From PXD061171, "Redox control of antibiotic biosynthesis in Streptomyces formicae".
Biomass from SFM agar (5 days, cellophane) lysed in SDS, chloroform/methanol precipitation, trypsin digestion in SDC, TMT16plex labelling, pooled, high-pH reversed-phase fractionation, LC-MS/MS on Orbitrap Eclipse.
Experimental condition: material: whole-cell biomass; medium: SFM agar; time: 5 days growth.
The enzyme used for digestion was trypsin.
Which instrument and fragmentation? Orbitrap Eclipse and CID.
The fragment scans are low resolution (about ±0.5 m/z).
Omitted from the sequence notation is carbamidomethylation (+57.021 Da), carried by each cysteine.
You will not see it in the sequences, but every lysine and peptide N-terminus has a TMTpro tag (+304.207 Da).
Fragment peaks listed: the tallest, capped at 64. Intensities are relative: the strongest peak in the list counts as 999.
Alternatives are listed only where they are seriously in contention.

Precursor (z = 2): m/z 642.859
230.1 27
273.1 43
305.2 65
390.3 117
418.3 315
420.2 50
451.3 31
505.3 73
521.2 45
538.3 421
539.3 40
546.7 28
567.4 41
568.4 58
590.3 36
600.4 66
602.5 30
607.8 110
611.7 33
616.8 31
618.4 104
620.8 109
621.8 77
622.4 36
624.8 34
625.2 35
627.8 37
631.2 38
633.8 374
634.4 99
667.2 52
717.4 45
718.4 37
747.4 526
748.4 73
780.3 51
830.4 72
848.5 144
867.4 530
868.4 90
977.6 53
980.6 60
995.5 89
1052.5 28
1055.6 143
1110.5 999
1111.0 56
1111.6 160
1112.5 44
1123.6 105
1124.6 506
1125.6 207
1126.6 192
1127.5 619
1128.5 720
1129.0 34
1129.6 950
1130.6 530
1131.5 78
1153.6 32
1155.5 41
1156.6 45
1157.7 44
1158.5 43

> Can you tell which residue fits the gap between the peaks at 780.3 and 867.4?
Taking the difference yields 87.1, in agreement with serine (S), residue mass 87.0.

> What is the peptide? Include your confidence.
ISIETFDR (prob. 99%)

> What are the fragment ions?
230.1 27 ?
273.1 43 y2-NH3
305.2 65 ?
390.3 117 a1
418.3 315 b1
420.2 50 y3-NH3
451.3 31 ?
505.3 73 b2
521.2 45 y4-NH3
538.3 421 y4
539.3 40 y4 iso1
546.7 28 ?
567.4 41 ?
568.4 58 ?
590.3 36 a3
600.4 66 b3-H2O
602.5 30 ?
607.8 110 ?
611.7 33 ?
616.8 31 ?
618.4 104 b3
620.8 109 ?
621.8 77 ?
622.4 36 ?
624.8 34 ?
625.2 35 ?
627.8 37 ?
631.2 38 ?
633.8 374 prec-H2O 2+
634.4 99 ?
667.2 52 y5
717.4 45 ?
718.4 37 ?
747.4 526 b4
748.4 73 b4 iso1
780.3 51 y6
830.4 72 b5-H2O
848.5 144 b5
867.4 530 y7
868.4 90 y7 iso1
977.6 53 b6-H2O
980.6 60 ?
995.5 89 b6
1052.5 28 ?
1055.6 143 ?
1110.5 999 b7
1111.0 56 ?
1111.6 160 ?
1112.5 44 ?
1123.6 105 ?
1124.6 506 ?
1125.6 207 ?
1126.6 192 ?
1127.5 619 ?
1128.5 720 ?
1129.0 34 ?
1129.6 950 ?
1130.6 530 ?
1131.5 78 ?
1153.6 32 ?
1155.5 41 ?
1156.6 45 ?
1157.7 44 ?
1158.5 43 ?

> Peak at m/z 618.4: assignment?
m/z 618.4 is b3: the first 3 residues (ISI), charge 1+.